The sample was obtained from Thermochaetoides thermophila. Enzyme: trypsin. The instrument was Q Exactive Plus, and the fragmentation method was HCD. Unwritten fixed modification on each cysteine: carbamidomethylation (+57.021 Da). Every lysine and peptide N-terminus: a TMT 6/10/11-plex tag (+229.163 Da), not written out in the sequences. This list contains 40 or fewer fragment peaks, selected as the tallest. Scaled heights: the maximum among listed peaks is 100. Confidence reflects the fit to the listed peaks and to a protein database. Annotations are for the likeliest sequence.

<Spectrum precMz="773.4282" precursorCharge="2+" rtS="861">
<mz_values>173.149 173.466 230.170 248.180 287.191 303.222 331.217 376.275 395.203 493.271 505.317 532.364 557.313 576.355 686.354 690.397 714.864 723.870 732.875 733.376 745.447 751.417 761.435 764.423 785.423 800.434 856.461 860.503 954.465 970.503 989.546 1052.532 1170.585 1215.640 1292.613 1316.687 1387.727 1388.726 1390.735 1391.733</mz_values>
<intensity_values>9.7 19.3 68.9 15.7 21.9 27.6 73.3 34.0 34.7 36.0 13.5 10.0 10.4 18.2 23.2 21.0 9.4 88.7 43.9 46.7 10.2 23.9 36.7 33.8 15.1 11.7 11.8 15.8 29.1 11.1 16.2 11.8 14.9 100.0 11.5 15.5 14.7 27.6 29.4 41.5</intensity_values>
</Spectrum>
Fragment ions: 1215.640 [y9]; 331.217 [b1]; 230.170 [cleaved tag]; 761.435 [y5]; 376.275 [y1]; 764.423 [precursor-H2O²⁺]; 303.222 [a1]; 686.354 [b4]; 690.397 [y4]; 576.355 [y3]; 989.546 [y7]; 860.503 [y6]; 785.423 [b5]; 1170.585 [b9]; 505.317 [y2]; 856.461 [b6]; 970.503 [b7]; 557.313 [b3]
Proposed peptide: TPEEVANAEK
Match probability: 0.99
Also possible: none close
Modifications: only the fixed ones
Chemical formula: C61[13C]8H114N14[15N]2O23
Monoisotopic mass: 1544.8452 Da
Error: -2.2 ppm
Share of listed intensity explained: 49%
Bonds covered: 8 of 9
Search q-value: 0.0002
Organism: Chaetomium thermophilum
Neutral mass: 1544.842 Da
Order not fixed by the main ion series: P2-E3